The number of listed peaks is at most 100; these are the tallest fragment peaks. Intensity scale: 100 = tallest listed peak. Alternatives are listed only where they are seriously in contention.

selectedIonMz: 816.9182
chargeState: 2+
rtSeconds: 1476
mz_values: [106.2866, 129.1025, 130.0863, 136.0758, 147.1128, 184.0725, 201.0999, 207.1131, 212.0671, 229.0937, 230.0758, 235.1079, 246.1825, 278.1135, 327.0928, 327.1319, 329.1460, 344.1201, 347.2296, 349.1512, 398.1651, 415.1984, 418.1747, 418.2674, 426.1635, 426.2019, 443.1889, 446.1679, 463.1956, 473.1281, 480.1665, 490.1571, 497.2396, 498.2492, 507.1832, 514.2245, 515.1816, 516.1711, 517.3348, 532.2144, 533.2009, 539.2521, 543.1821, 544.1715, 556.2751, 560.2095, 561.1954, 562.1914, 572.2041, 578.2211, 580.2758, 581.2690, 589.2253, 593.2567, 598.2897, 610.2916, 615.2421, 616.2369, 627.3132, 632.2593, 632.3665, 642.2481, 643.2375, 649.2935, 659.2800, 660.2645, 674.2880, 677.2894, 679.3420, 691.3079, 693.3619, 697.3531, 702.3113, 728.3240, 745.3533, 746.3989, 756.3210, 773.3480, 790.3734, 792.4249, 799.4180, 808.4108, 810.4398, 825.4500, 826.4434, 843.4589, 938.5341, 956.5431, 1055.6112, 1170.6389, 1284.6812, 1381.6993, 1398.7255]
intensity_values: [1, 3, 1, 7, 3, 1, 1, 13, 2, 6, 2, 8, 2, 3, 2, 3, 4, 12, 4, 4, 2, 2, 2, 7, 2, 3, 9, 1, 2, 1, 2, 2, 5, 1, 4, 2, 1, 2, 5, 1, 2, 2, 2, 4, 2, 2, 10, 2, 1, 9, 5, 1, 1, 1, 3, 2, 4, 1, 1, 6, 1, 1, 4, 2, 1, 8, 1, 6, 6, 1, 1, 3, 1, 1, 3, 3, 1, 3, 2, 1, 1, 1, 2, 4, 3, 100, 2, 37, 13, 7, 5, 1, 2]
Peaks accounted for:
- 129.1025: y1-H2O
- 130.0863: y1-NH3
- 136.0758: imm(Y)
- 147.1128: y1
- 201.0999: internal NN-CO
- 207.1131: a2
- 229.0937: internal NN
- 230.0758: internal ND
- 235.1079: b2
- 246.1825: y2
- 278.1135: internal YN
- 327.1319: internal PND
- 329.1460: internal NDV
- 344.1201: internal NND
- 347.2296: y3
- 349.1512: b3
- 418.2674: y4
- 426.2019: internal PNDV
- 443.1889: internal NNDV
- 446.1679: b4-NH3
- 463.1956: b4
- 497.2396: internal PNDVA
- 507.1832: internal YNND
- 517.3348: y5
- 560.2095: b5-H2O
- 561.1954: b5-NH3
- 578.2211: b5
- 632.3665: y6
- 649.2935: a6
- 659.2800: b6-H2O
- 660.2645: b6-NH3
- 677.2894: b6
- 746.3989: y7
- 773.3480: b7-NH3
- 790.3734: b7
- 808.4108: prec-NH3^2
- 825.4500: y8-H2O
- 843.4589: y8
- 938.5341: y9-H2O
- 956.5431: y9
- 1055.6112: y10
- 1170.6389: y11
- 1284.6812: y12
- 1381.6993: y13-NH3
- 1398.7255: y13
Suggested sequence: AYNNDVIPNDVATVK
Confidence: 99%
Chemical formula: C71H113N19O25
Error: +3.9 ppm
Share of listed intensity explained: 77%
Cleavages seen: 13 of 14
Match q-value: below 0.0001
Organism: Methanococcus maripaludis
Stretches of unproven order: A1-Y2

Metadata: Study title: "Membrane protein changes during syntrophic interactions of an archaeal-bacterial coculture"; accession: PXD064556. The study's record names Nitratidesulfovibrio vulgaris str. Hildenborough and Methanococcus maripaludis S2. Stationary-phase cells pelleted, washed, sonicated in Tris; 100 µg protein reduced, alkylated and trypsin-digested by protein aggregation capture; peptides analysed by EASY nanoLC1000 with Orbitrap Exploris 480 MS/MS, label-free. The sample: treatment: monoculture; material: whole cells; medium: CCMA medium, anaerobic, 37 °C; time: stationary phase. The digest was prepared with trypsin. Run on Orbitrap Exploris 480, fragmented with HCD.